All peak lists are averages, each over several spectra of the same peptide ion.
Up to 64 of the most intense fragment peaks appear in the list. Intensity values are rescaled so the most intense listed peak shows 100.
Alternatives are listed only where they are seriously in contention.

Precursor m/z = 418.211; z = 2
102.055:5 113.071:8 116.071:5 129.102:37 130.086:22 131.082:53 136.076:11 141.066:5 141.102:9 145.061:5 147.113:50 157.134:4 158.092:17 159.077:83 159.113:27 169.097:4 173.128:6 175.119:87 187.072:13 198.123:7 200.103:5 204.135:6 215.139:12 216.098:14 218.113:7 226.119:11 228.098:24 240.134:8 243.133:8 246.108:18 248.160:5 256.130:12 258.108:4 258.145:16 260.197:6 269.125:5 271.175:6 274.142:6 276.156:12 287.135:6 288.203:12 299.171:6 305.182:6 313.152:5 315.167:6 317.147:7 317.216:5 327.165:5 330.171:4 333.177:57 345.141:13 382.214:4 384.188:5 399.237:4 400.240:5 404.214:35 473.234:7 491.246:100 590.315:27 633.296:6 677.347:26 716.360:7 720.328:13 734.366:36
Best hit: TGSVSAGEK
How sure: very high, 99%
Modified residues: none | Molecular formula: C33H58N10O15 | Organism: Escherichia coli | Residues whose order the peaks leave open: none
Peak labels: 147.113 (y(1)) | 276.156 (y(2)) | 333.177 (y(3)) | 404.214 (y(4)) | 491.246 (y(5)) | 590.315 (y(6)) | 677.347 (y(7)) | 734.366 (y(8)) | 159.077 (b(2)) | 246.108 (b(3)) | 129.102 (y(1)-H2O) | 130.086 (y(1)-NH3) | 258.145 (y(2)-H2O) | 315.167 (y(3)-H2O) | 473.234 (y(5)-H2O) | 330.171 (y(7)-H2O^2) | 716.360 (y(8)-H2O) | 141.066 (b(2)-H2O) | 228.098 (b(3)-H2O) | 327.165 (b(4)-H2O) | 131.082 (a(2)) | 218.113 (a(3)) | 145.061 (int GS) | 187.072 (int GE) | 216.098 (int SAG) | 256.130 (int SVS-H2O) | 258.108 (int AGE) | 274.142 (int SVS) | 345.141 (int SAGE) | 102.055 (immonium E)

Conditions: In terms of species, the sample is from Escherichia coli. Peptide fragmentation: HCD.